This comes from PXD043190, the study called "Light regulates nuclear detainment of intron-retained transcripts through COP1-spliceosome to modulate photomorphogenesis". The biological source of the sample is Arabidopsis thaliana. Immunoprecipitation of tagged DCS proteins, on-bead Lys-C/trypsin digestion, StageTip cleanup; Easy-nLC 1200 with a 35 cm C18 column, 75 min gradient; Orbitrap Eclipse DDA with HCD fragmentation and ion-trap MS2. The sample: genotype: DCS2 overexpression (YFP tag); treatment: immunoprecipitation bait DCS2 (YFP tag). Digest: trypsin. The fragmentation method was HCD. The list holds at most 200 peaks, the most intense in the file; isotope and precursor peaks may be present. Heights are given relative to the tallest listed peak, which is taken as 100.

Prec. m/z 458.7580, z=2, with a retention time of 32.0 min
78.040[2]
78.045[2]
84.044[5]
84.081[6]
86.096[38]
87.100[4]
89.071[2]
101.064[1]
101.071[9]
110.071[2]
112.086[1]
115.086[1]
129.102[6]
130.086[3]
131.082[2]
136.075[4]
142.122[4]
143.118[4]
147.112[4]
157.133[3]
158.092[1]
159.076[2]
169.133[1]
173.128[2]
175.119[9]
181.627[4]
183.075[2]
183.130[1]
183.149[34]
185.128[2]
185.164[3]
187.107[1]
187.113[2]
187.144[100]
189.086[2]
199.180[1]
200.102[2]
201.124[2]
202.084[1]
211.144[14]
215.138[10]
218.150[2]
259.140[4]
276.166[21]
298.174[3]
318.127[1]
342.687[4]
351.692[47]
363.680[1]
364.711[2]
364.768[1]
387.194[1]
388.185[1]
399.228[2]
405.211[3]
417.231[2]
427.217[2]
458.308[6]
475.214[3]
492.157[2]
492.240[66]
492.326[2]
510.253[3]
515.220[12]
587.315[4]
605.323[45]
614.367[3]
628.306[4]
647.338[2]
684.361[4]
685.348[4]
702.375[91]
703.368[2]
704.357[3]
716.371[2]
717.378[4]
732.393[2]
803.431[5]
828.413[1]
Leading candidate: TIPLSETR, probability 99%
Modifications: none
Precursor error: -1.2 ppm
Intensity explained: 79%
Bonds covered: 6 of 7
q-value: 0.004
Residues whose order the peaks leave open: T1-I2
Assignments:
ion	m/z
E-H2O immonium	84.04
L/I immonium	86.10
L/I immonium 13C	87.10
R-NH3 immonium	112.09
y1-NH3	158.09
int. LS-CO	173.13
y1	175.12
int. IP-CO	183.15
a2	187.14
int. LS	201.12
int. IP	211.14
b2	215.14
y2-NH3	259.14
y2	276.17
int. PLS	298.17
int. SET	318.13
y6-H2O++	342.69
y6++	351.69
y3-H2O	387.19
y3-NH3	388.19
y7-H2O++	399.23
y3	405.21
int. PLSE	427.22
y4-NH3	475.21
y4	492.24
y5-H2O	587.32
y5	605.32
y6-H2O	684.36
y6-NH3	685.35
y6	702.38